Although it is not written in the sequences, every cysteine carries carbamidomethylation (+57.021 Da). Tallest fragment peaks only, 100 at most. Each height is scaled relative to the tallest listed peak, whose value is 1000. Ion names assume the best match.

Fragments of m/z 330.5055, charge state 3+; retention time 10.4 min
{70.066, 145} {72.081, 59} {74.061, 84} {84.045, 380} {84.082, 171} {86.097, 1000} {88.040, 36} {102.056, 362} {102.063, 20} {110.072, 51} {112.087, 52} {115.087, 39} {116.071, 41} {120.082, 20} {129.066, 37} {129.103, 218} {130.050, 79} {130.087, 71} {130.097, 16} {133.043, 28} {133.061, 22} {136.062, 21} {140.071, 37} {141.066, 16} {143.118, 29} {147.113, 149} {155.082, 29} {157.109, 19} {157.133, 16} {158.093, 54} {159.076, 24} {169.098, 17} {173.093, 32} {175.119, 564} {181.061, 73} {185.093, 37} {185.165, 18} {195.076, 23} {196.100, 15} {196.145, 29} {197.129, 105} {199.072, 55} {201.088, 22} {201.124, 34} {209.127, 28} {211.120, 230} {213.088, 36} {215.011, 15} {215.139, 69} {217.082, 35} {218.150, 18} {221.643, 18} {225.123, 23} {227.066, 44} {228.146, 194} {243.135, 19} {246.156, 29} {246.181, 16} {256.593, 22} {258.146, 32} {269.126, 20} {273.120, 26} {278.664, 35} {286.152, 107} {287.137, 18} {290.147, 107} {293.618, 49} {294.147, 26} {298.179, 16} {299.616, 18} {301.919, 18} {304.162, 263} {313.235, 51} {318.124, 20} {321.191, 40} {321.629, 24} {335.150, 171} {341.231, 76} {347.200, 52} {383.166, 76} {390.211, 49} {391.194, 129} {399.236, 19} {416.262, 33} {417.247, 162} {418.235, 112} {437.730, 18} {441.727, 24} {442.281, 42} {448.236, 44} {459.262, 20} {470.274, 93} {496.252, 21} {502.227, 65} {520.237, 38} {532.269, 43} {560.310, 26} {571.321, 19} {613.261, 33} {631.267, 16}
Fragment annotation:
- y1 +R, 175.119
- y2 +D, 290.147
- y3 +T, 391.194
- y3^2, 196.100
- y4 +E, 520.237
- b2 +AR, 228.146
- b3 +L, 341.231
- b4 +E, 470.274
- y1-H2O, 157.109
- y1-NH3, 158.093
- y2-NH3, 273.120
- y4-H2O, 502.227
- y5-H2O, 631.267
- b2-NH3, 211.120
- a3, 313.235
- a4, 442.281
- internal RLE, 399.236
- immonium T, 74.061
- immonium E-H2O, 84.045
- immonium L/I, 86.097
- immonium D, 88.040
- immonium E, 102.056
- immonium R-NH3, 112.087
Candidate: ARLEETDR
Match confidence: 98%
Other candidates: none
PTMs: none
Mass error: +0.9 ppm
Share of listed intensity explained: 49%
Organism: Homo sapiens
Residues whose order the peaks leave open: A1-R2

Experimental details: Sample from Homo sapiens. The sample was digested using trypsin. Acquired with HCD fragmentation.